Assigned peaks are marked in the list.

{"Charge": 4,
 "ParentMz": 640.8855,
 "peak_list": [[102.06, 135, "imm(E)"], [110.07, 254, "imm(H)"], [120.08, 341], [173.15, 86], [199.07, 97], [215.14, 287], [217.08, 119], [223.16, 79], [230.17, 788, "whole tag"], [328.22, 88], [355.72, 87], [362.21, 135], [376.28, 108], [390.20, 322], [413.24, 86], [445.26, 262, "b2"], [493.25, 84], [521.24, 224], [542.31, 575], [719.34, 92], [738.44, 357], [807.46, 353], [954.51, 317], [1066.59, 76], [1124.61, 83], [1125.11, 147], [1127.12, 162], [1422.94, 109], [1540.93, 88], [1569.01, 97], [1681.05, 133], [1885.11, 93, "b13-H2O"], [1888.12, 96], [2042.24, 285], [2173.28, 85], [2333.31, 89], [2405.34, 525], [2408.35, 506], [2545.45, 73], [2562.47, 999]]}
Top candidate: [+229.1629]-NTK[+229.1629]EPPLSLTIHLTSPVVR
Match probability: 0.50
Alternative assignments: [+229.1629]-HPSSK[+229.1629]GMPLPHAEK[+229.1629]K[+229.1629] (0.15)
Another sequence also explains some of the peaks.
Precursor neutral mass: 2559.513 Da

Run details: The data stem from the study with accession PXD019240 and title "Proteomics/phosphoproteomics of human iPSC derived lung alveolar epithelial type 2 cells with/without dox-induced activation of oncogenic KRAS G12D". The sample comes from Homo sapiens. Sample details: strain: iPSC line with NKX2-1 GFP and SFTPC tdTomato reporters; material: iPSC-derived alveolar epithelial type 2 cells; genotype: doxycycline-inducible KRAS G12D in AAVS1; extract: whole proteome; tmt mix: doxycycline vs vehicle. Digest: trypsin. Mass spectrometer used: Q Exactive HF-X. The peak lists were processed by MaxQuant, which moves fragments of known charge to their 1+ m/z.